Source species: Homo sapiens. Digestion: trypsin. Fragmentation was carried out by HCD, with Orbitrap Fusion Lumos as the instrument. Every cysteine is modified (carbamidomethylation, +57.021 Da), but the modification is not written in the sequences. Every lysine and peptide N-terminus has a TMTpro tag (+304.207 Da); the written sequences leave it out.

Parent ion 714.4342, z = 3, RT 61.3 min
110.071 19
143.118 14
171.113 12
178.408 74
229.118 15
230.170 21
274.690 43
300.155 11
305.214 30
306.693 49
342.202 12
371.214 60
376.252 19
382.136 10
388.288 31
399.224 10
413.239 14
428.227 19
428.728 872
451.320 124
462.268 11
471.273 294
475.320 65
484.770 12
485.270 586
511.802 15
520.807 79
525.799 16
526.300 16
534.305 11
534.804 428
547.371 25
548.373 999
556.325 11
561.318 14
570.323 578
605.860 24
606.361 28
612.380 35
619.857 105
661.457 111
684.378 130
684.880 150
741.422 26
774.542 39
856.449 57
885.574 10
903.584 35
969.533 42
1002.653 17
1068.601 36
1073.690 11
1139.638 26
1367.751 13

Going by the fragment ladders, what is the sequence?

The precursor ion at m/z 714.4342 carries charge 3+, so its neutral mass is 2140.281 Da.

Starting from water plus a proton (19.018), the y series reads from the C-terminus:
y1 451.320: +432.302 = K(+304.21)
y2 548.373: +97.053 = P
y3 661.457: +113.084 = L/I
y4 774.542: +113.085 = L/I
y5 903.584: +129.042 = E
y6 1002.653: +99.069 = V
y7 1073.690: +71.037 = A
Taking the last y ion from MH+ leaves 1067.60 = a stretch of undetermined residues

Reading from the N-terminal end, the b series starts at a proton (1.007):
b1 376.252: +375.245 = A with the terminal +304.21
b2 475.320: +99.068 = V
b3 612.380: +137.060 = H
b4 741.422: +129.042 = E
b5 856.449: +115.027 = D
b6 969.533: +113.084 = L/I
b7 1068.601: +99.068 = V
b8 1139.638: +71.037 = A
b10 1367.751: +228.113 = a gap consistent with D + L/I, or E + V, or M + P

Peptide matched to the spectrum: AVHEDIVAVELLPK, computed mass 2140.275 Da. These steps cannot tell L from I.

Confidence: high, 99%
Ion assignments: 548.373 y2+ | 428.728 b5++ | 485.270 b6++ | 570.323 b8++ | 534.804 b7++ | 684.880 b10++ isotope | 684.378 b10++ | 451.320 y1+ | 661.457 y3+ | 619.857 b9++ | 475.320 b2+ | 371.214 b4++ | 856.449 b5+ | 306.693 b3++ | 274.690 y2++ | 969.533 b6+ | 774.542 y4+ | 1068.601 b7+ | 903.584 y5+ | 612.380 b3+ | 305.214 whole tag | 1139.638 b8+ | 741.422 b4+ | 376.252 b1+ | 110.071 imm(H) | 1002.653 y6+ | 526.300 b7-H2O++ isotope | 525.799 b7-H2O++ | 229.118 int DI | 143.118 int VA-CO | 561.318 b8-H2O++ | 413.239 int AVEL | 1367.751 b10+ | 171.113 int VA | 342.202 int VEL | 300.155 int AVE | 556.325 y12+++ | 1073.690 y7+ | 885.574 y5-H2O+ | 382.136 int HED | 399.224 int DIVA